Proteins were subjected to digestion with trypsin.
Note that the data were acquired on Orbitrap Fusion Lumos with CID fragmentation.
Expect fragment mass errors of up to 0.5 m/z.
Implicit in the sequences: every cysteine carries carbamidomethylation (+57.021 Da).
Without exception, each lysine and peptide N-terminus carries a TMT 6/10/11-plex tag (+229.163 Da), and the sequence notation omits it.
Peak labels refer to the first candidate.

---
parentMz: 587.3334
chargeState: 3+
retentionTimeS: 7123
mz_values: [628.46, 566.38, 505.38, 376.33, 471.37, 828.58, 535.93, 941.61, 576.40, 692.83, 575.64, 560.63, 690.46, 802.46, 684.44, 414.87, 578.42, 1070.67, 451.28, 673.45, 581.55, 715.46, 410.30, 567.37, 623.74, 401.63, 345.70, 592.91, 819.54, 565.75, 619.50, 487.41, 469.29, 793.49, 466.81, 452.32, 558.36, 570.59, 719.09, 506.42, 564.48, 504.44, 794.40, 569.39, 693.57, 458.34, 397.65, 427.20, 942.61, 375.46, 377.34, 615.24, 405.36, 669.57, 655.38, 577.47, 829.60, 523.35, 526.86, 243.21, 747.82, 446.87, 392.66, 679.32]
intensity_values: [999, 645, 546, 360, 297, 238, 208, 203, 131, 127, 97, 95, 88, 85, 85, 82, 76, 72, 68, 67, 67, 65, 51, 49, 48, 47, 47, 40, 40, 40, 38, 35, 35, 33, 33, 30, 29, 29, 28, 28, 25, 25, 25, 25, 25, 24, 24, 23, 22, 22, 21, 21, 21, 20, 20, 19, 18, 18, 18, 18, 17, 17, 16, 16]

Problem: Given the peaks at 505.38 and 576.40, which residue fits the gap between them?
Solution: Observed difference: 71.02. Matching residue: alanine (A). Residue mass: 71.04.

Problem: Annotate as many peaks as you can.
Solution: y1+ +K at 376.33, y2+ +E at 505.38, y3+ +A at 576.40, y4+ +N at 690.46, y5+ +E at 819.54, y5++ at 410.30, y6++ +L at 466.81, b4+ at 715.46, b5+ +L at 828.58, b5++ at 414.87, b6+ +L at 941.61, b6++ at 471.37, b7+ +E at 1070.67, b7++ at 535.93, b8++ +N at 592.91, b9++ +A at 628.46, b10++ +E at 692.83, y2-H2O+ at 487.41, y4-NH3+ at 673.45, y5-NH3+ at 802.46, b3-NH3+ at 569.39, y1+ M+1 at 377.34, y2+ M+1 at 506.42, y3+ M+1 at 577.47, b5+ M+1 at 829.60, b6+ M+1 at 942.61

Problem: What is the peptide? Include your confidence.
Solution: LENELLENAEK
Chance of being right: 99%

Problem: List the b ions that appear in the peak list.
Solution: b4, b5, b6, b7, b8, b9 and b10.